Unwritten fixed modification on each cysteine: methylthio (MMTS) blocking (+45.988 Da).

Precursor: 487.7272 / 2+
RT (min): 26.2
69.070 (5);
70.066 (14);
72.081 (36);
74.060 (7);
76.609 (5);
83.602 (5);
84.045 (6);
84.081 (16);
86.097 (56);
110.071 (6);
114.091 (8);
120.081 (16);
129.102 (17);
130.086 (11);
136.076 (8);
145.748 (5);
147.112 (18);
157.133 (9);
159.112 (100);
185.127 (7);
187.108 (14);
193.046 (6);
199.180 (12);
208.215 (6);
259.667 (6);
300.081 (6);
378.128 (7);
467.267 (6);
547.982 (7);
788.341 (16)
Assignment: SVDDFTYK
Confidence: 0.80
Fragment ions: 147.112 [y1+] | 788.341 [y6+] | 187.108 [b2+] | 129.102 [y1-H2O+] | 130.086 [y1-NH3+] | 159.112 [a2+] | 378.128 [DDF internal] | 72.081 [immonium V] | 74.060 [immonium T] | 84.081 [immonium K-NH3] | 120.081 [immonium F] | 136.076 [immonium Y]

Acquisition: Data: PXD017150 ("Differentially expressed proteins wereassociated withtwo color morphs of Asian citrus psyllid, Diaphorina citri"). The sample was prepared from Diaphorina citri. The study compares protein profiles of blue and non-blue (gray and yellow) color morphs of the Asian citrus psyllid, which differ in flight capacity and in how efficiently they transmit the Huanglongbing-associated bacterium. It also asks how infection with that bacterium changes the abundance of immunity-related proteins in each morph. Cleavage enzyme: trypsin. The experiment used Q Exactive as its mass spectrometer.